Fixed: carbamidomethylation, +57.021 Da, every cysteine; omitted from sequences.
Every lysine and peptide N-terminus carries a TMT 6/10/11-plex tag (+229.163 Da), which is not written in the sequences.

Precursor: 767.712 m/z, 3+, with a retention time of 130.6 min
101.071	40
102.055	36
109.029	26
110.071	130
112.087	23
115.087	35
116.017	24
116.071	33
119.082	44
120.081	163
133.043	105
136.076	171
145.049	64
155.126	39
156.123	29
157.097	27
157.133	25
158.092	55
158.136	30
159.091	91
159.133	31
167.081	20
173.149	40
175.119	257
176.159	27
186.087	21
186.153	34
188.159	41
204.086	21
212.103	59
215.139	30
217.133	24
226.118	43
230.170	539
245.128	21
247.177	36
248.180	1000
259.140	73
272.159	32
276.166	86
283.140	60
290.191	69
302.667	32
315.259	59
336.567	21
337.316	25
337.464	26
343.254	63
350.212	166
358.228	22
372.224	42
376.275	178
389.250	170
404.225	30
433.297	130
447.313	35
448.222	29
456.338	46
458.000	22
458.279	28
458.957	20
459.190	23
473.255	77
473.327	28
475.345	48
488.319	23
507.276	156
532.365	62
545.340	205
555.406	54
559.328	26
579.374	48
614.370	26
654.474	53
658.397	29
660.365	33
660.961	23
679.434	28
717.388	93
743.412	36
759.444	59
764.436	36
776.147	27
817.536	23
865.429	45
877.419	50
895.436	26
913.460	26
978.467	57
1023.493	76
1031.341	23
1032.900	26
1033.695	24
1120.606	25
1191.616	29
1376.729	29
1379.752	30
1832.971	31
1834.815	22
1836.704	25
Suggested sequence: ALAEEWGCPFM[+15.9949]ETSAK (high, 90%)
Mods: oxidation on M11; Elemental formula: C96[13C]8H159N21[15N]2O31S2; Calculated mass: 2300.1223 Da; Share of listed intensity explained: 19%; Bond coverage: 5 of 15; Protein: Ras-related protein Rap-2a (Rap2a, Q80ZJ1); Location: 133-148; Precursor neutral mass: 2300.114 Da; Residues whose order the peaks leave open: A1-E4, W6-M11, E12-S14
Fragment ions:
102.055 → immonium E
120.081 → immonium F
133.043 → immonium C(cam)
159.091 → immonium W
230.170 → intact tag
376.275 → y1
447.313 → y2
614.370 → b4
743.412 → b5
764.436 → y5

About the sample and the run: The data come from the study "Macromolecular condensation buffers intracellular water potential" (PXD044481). Species of origin: Mus musculus. Sample details: material: primary lung fibroblasts; tmt channels: control, hypoosmotic, hyperosmotic, low temperature, high temperature (duplicates) mixed in one run. The protease used was trypsin. Spectra were recorded on Q Exactive using HCD fragmentation.